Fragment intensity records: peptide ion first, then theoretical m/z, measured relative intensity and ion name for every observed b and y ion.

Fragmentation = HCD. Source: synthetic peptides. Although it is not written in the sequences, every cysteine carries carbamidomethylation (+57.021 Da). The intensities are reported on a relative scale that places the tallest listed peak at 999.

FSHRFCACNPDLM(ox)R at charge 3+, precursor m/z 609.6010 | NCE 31
175.12 209 y1
235.11 105 b2
322.15 36 y2
324.16 484 y5 2+
372.17 73 b3
418.19 306 b6 2+
435.24 264 y3
453.71 302 b7 2+
528.27 125 b4
533.72 277 b8 2+
550.27 136 y4
590.74 350 b9 2+
647.32 999 y5
675.34 74 b5
728.32 95 y11 2+
761.36 243 y6
796.85 216 y12 2+
835.37 82 b6
840.36 191 y13 2+
906.40 196 b7
921.39 93 y7
992.43 55 y8
1066.43 79 b8
1180.48 173 b9

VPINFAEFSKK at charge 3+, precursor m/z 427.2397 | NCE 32
147.11 244 y1
181.62 12 y3 2+
197.13 176 b2
255.16 248 y4 2+
275.21 300 y2
310.21 32 b3
319.68 24 y5 2+
355.20 45 y6 2+
362.24 649 y3
424.26 397 b4
428.73 68 y7 2+
485.75 203 y8 2+
509.31 999 y4
542.30 161 y9 2+
571.32 373 b5
590.82 391 y10 2+
638.35 815 y5
642.36 56 b6
709.39 579 y6
771.40 29 b7
856.46 399 y7
970.50 945 y8
1083.58 211 y9

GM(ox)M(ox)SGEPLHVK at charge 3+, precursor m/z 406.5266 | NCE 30
147.11 271 y1
192.12 65 y3 2+
205.06 255 b2
246.18 140 y2
297.19 882 y5 2+
352.10 70 b3
383.24 354 y3
433.74 145 y8 2+
496.15 103 b5
496.32 209 y4
507.26 199 y9 2+
593.38 999 y5
722.42 42 y6
779.44 120 y7
866.47 62 y8

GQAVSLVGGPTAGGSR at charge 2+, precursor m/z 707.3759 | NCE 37
175.12 70 y1
186.09 480 b2
257.12 503 b3
262.15 11 y2
319.17 16 y3
356.19 42 b4
376.19 64 y4
380.19 5 y9 2+
443.22 18 b5
447.23 42 y5
548.28 12 y6
556.31 26 b6
645.33 130 y7
702.35 224 y8
759.37 999 y9
858.44 552 y10
971.53 205 y11
1058.56 666 y12
1157.63 123 y13
1228.66 83 y14

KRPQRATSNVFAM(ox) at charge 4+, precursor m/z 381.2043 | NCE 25
166.05 415 y1
237.09 114 y2
285.20 7 b2
309.18 9 b8 3+
347.20 62 b9 3+
380.22 29 b10 3+
384.16 17 y3
429.24 6 b11 3+
452.92 9 b12 3+
463.27 51 b8 2+
520.29 729 b9 2+
569.83 999 b10 2+
643.36 356 b11 2+

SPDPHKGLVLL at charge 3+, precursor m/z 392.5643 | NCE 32
132.10 999 y1
185.09 400 b2
245.19 204 y2
300.12 668 b3
416.72 157 b8 2+
438.79 75 y8 2+
466.25 152 b9 2+
534.23 60 b5
662.33 85 b6
719.35 98 b7
832.43 281 b8
931.50 223 b9

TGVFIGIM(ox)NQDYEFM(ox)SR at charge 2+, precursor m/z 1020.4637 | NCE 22
159.08 7 b2
175.12 45 y1
258.14 207 b3
262.15 109 y2
405.21 434 b4
409.19 134 y3
518.30 462 b5
556.25 226 y4
575.32 156 b6
676.77 26 y10 2+
685.30 179 y5
688.40 195 b7
733.31 24 y11 2+
761.82 95 y12 2+
818.36 553 y13 2+
835.44 91 b8
848.36 139 y6
891.89 685 y14 2+
941.43 94 y15 2+
949.48 41 b9
963.39 214 y7
969.94 14 y16 2+
1077.54 87 b10
1091.45 118 y8
1192.57 57 b11
1205.49 288 y9
1352.52 481 y10
1355.63 59 b12
1465.61 133 y11
1484.67 63 b13
1522.63 999 y12
1631.74 38 b14
1635.71 133 y13
1778.78 29 b15
1782.78 22 y14

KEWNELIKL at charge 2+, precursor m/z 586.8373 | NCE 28
132.10 31 y1
258.14 56 b2
260.20 675 y2
344.16 16 b5 2+
373.28 76 y3
400.70 11 b6 2+
444.22 46 b3
486.36 46 y4
521.29 15 b8 2+
558.27 17 b4
615.41 29 y5
687.31 140 b5
729.45 68 y6
800.39 376 b6
913.48 999 b7
915.53 275 y7
1041.57 43 b8
1044.57 269 y8

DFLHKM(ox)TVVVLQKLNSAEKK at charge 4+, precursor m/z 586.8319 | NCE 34
147.11 890 y1
263.10 340 b2
275.21 333 y2
376.19 80 b3
445.22 178 b7 2+
459.27 151 y8 2+
475.29 85 y4
494.75 274 b8 2+
523.30 168 y9 2+
544.28 217 b9 2+
562.32 157 y5
579.85 667 y10 2+
593.82 157 b10 2+
611.36 87 y16 3+
629.38 736 y11 2+
641.34 118 b5
657.05 270 y17 3+
676.36 398 y6
678.91 999 y12 2+
694.74 117 y18 3+
728.45 115 y13 2+
789.45 377 y7
889.42 95 b7
917.54 356 y8
1045.60 145 y9
1158.68 88 y10